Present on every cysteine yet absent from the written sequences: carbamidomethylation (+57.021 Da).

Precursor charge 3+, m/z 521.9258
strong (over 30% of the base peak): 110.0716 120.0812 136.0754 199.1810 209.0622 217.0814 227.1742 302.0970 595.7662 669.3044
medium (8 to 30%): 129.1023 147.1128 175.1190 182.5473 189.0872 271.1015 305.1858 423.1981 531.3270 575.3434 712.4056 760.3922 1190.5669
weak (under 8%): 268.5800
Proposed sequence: LLFGDEENDKVER
Assignment confidence: very likely, 90%
Calculated monoisotopic mass: 1562.7577 Da | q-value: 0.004 | Order not fixed by the main ion series: G4-E7, N8-D9, K10-E12
Peak labels: 120.0812 (imm F) | 175.1190 (y1) | 199.1810 (a2) | 227.1742 (b2) | 302.0970 (internal GDE) | 531.3270 (y4) | 595.7662 (y10^2) | 669.3044 (y11^2) | 760.3922 (y6)

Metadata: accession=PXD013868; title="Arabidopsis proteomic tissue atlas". Species: Arabidopsis thaliana. Sample conditions: strain: Columbia-0; genotype: wild type. The sample was digested using trypsin. Mass spectrometer Q Exactive HF, fragmentation HCD.